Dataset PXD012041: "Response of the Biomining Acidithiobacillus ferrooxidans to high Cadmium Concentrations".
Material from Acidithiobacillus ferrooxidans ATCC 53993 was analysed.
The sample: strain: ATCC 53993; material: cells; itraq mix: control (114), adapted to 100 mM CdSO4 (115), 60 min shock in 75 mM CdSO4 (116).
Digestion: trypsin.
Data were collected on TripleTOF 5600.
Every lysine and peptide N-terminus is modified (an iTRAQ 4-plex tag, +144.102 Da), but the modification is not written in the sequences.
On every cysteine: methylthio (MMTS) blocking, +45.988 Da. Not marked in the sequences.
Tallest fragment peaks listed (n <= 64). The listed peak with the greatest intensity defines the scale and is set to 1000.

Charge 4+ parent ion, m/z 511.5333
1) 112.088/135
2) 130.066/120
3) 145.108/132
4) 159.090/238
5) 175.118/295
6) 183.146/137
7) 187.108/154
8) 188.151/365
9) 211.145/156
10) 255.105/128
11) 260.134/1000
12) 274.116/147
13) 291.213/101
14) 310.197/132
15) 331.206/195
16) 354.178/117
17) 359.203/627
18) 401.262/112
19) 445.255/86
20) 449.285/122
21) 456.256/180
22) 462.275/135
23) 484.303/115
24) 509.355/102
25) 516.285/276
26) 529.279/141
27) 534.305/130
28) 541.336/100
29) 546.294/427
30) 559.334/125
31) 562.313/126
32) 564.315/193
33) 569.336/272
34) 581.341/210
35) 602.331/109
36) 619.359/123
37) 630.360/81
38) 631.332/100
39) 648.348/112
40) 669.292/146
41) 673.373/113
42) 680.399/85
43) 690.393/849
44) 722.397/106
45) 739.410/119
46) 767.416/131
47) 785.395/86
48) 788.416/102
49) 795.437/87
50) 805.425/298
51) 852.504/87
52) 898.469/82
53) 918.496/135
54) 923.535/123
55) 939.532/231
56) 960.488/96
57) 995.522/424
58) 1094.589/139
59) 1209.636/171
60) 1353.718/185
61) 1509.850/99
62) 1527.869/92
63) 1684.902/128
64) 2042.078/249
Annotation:
  145.108 whole tag
  159.090 imm. W
  175.118 y1
  211.145 int(PL)
  260.134 b1
  331.206 a2
  359.203 b2
  401.262 int(AGK)
  456.256 b3
  516.285 int(DAGK)
  562.313 y13^3
  569.336 b4
  602.331 y4-NH3
  619.359 y4
  673.373 y5-NH3
  690.393 y5
  767.416 int(PLVRDW)
  805.425 y6
  918.496 y7
  939.532 b7
  1353.718 b10
  1684.902 y13
Rank 1: DVPLVRDWLDAGKDR
Chance of being right: 99%
Modified residues: only the fixed ones; Chemical formula: C85[13C]6H147N25[15N]2O26; Calculated mass: 2042.1153 Da; Intensity explained: 50%; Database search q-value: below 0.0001; Source protein: Phosphoglycerate kinase (pgk, B5ERJ0); Location: 89-103; Protein's organism: Acidithiobacillus ferrooxidans; Neutral mass: 2042.104 Da; Order taken from the database: V5-D7, G12-D14